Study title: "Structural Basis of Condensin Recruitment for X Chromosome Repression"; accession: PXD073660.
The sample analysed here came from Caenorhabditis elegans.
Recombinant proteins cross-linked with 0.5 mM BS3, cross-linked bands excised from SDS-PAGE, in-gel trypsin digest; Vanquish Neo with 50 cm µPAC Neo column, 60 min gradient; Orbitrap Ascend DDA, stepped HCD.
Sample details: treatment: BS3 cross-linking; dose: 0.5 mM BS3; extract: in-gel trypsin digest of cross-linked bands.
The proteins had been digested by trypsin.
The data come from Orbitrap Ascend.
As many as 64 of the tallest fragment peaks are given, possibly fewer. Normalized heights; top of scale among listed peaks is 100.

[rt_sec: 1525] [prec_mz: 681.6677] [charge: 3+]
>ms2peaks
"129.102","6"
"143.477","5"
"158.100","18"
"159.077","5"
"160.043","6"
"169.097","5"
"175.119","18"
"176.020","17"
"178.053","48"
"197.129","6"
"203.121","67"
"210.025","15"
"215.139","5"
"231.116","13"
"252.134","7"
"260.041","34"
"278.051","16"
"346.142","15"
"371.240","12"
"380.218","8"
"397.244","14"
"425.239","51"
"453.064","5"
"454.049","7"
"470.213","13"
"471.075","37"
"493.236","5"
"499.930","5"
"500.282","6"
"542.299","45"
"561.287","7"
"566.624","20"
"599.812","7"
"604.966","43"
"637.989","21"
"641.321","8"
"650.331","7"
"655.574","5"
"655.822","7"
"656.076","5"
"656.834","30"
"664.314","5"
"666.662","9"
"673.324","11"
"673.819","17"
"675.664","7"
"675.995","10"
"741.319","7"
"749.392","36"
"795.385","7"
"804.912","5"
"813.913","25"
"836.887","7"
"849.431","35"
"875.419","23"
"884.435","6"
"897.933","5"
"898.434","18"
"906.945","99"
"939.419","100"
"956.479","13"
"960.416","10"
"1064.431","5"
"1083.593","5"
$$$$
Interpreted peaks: 175.119 is y1 +R | 371.240 is y3 +PV | 500.282 is y4 +E | 1083.593 is y9 | 542.299 is y9^2+ | 599.812 is y10^2+ +D | 656.834 is y11^2+ +N | 749.392 is y12^2+ +K(cam) | 813.913 is y13^2+ +E | 849.431 is y14^2+ +A | 566.624 is y14^3+ | 906.945 is y15^2+ +D | 604.966 is y15^3+ | 956.479 is y16^2+ +V | 637.989 is y16^3+ | 231.116 is b2 +MV | 346.142 is b3 +D | 960.416 is b8 | 836.887 is b14^2+ | 804.912 is y13-H2O^2+ | 897.933 is y15-H2O^2+ | 898.434 is y15-NH3^2+ | 203.121 is a2 | 675.664 is prec-H2O^3+ | 675.995 is prec-NH3^3+ | 197.129 is internal PV
Rank 1: MVDAEK(cam)NDANIREEPVR [90%]
Modifications: carbamidomethylation on K6 | Precursor error: -1.9 ppm | Share of listed intensity explained: 51% | Bond coverage: 11 of 16 | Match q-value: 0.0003 | Source protein: Condensin complex subunit 1 (dpy-28, Q9U2M1) | Residues: 1055-1071 | Stretches of unproven order: A9-E13, P15-V16